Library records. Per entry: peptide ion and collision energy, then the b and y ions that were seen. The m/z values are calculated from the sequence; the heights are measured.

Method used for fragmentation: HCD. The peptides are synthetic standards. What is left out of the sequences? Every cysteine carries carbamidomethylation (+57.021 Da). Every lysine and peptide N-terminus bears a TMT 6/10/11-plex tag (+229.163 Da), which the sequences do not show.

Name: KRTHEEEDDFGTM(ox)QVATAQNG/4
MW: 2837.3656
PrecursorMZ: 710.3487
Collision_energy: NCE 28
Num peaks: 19
190.082 278 y2
318.141 111 y3
533.611 111 b9+++
561.263 55 y6
582.633 55 b10+++
601.641 55 b11+++
684.335 166 b13+++
727.021 999 b14+++
742.399 111 b8++
760.044 389 b15+++
783.723 166 b16+++
799.912 222 b9++
817.406 55 b17+++
873.447 111 b10++
883.771 111 b19+++
901.957 111 b11++
952.481 111 b12++
1025.999 111 b13++
1090.028 111 b14++

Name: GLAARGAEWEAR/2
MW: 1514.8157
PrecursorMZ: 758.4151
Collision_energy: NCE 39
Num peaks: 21
175.119 639 y1
246.156 999 y2
287.192 140 b1
375.199 50 y3
400.276 150 b2
471.313 160 b3
478.280 130 b8++
542.350 80 b4
558.781 20 y10++
561.278 230 y4
571.319 40 b9++
635.841 190 b10++
671.359 120 b11++
690.321 30 y5
698.451 60 b5
761.358 30 y6
818.379 160 y7
826.510 20 b7
955.552 150 b8
1141.632 30 b9
1270.674 180 b10

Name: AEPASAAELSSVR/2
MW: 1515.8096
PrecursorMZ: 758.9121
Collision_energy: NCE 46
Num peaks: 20
175.119 899 y1
274.187 140 y2
301.207 999 b1
361.219 120 y3
430.250 879 b2
448.251 150 y4
561.336 380 y5
598.340 230 b4
685.372 390 b5
690.378 50 y6
756.409 430 b6
761.415 90 y7
827.446 260 b7
832.452 90 y8
919.484 90 y9
956.489 260 b8
990.521 70 y10
1069.573 90 b9
1087.574 340 y11
1216.617 30 y12

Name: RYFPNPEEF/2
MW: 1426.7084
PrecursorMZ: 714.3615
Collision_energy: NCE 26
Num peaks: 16
166.086 30 y1
295.129 30 y2
386.271 20 b1
397.232 20 b4++
454.253 140 b5++
502.779 80 b6++
521.224 180 y4
549.335 20 b2
567.301 569 b7++
631.822 999 b8++
696.403 120 b3
732.320 70 y6
793.456 20 b4
907.499 320 b5
1133.594 120 b7
1262.637 30 b8

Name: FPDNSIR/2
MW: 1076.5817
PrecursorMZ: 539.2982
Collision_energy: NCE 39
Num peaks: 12
175.119 689 y1
288.203 80 y2
351.182 30 y6++
375.235 50 y3
377.239 649 b1
474.291 20 b2
489.278 999 y4
589.318 569 b3
604.305 30 y5
701.358 549 y6
703.361 210 b4
790.393 320 b5

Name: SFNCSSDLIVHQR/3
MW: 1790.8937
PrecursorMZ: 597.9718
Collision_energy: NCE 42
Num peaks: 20
175.119 809 y1
220.622 310 y3++
270.156 70 y4++
303.178 460 y2
317.202 470 b1
326.698 20 y5++
440.236 629 y3
464.271 839 b2
539.305 999 y4
578.314 969 b3
652.389 539 y5
738.344 260 b4
765.473 260 y6
825.376 90 b5
880.500 150 y7
912.408 30 b6
967.532 170 y8
1027.435 559 b7
1054.564 50 y9
1140.519 60 b8

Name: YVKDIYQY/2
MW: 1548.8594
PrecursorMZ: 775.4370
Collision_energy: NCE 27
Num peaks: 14
310.140 40 y2
393.234 80 b1
473.203 20 y3
482.797 759 b4++
492.302 50 b2
539.339 310 b5++
620.871 500 b6++
684.900 999 b7++
849.560 20 b3
964.587 70 b4
1058.572 50 y6
1077.671 60 b5
1157.640 70 y7
1240.734 80 b6

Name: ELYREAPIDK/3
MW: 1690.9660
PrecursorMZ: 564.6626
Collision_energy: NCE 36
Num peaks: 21
351.223 400 y4++
359.213 210 b1
376.276 999 y1
386.742 30 y5++
396.234 330 b4++
460.756 310 b5++
472.297 310 b2
491.303 599 y2
496.274 270 b6++
529.314 40 y7++
544.801 90 b7++
601.343 90 b8++
604.387 270 y3
610.845 100 y8++
635.360 190 b3
658.856 979 b9++
667.388 280 y9++
701.440 749 y4
772.477 180 y5
901.519 80 y6
991.541 30 b6

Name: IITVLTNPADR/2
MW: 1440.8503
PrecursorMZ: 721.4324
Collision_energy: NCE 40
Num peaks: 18
175.119 999 y1
290.146 40 y2
343.254 709 b1
361.183 10 y3
456.338 250 b2
458.236 190 y4
557.386 240 b3
572.279 40 y5
656.454 210 b4
673.326 60 y6
769.539 110 b5
786.410 60 y7
870.586 50 b6
885.479 50 y8
984.629 40 b7
986.527 110 y9
1099.611 120 y10
1267.746 10 b10

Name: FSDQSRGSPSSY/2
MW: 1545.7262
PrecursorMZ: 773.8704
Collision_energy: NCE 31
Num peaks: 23
182.081 40 y1
269.113 110 y2
356.145 30 y3
377.239 220 b1
453.198 340 y4
464.271 90 b2
475.748 220 b6++
504.259 50 b7++
540.230 30 y5
547.775 180 b8++
579.298 999 b3
596.301 30 b9++
597.251 10 y6
639.817 170 b10++
683.333 300 b11++
707.356 150 b4
753.353 100 y7
794.388 130 b5
840.385 60 y8
968.443 809 y9
1083.470 60 y10
1094.543 50 b8
1170.502 320 y11

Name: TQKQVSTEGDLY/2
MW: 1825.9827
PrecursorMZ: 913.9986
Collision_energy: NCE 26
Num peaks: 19
295.165 10 y2
331.218 10 b1
459.276 10 b2
565.850 40 b6++
616.374 50 b7++
680.895 190 b8++
709.406 60 b9++
766.920 999 b10++
784.336 10 y7
816.534 20 b3
823.462 519 b11++
944.593 30 b4
1043.661 50 b5
1130.693 30 b6
1231.741 20 b7
1360.784 10 b8
1368.721 10 y10
1496.779 20 y11
1532.832 10 b10

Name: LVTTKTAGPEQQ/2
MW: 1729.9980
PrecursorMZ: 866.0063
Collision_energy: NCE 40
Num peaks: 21
147.076 90 y1
275.135 70 y2
343.254 999 b1
442.323 400 b2
501.230 50 y4
543.370 180 b3
551.865 150 b6++
558.252 30 y5
587.384 150 b7++
615.895 150 b8++
644.418 90 b4
664.421 10 b9++
728.942 80 b10++
792.972 30 b11++
1001.676 50 b5
1087.594 30 y8
1102.724 30 b6
1173.761 20 b7
1188.642 10 y9
1230.782 20 b8
1289.690 20 y10

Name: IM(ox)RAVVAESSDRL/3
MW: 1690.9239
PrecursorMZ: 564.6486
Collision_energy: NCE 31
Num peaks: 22
132.102 212 y1
288.203 999 y2
323.699 212 b3++
343.254 45 b1
359.218 91 b4++
403.230 30 y3
408.752 91 b5++
438.725 30 y8++
458.286 136 b6++
490.262 151 y4
493.805 121 b7++
558.326 439 b8++
577.294 454 y5
601.842 182 b9++
645.358 106 b10++
675.346 45 y12++
702.871 787 b11++
706.337 197 y6
777.374 424 y7
876.442 151 y8
975.511 61 y9
1046.548 91 y10

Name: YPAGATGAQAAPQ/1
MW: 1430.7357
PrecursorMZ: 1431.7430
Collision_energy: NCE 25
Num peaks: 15
244.129 30 y2
393.234 90 b1
490.286 10 b2
561.323 60 b3
618.345 20 b4
689.382 70 b5
790.430 90 b6
847.451 40 b7
871.427 10 y10
918.488 120 b8
1039.517 240 y12
1046.547 190 b9
1117.584 330 b10
1188.621 999 b11
1285.674 10 b12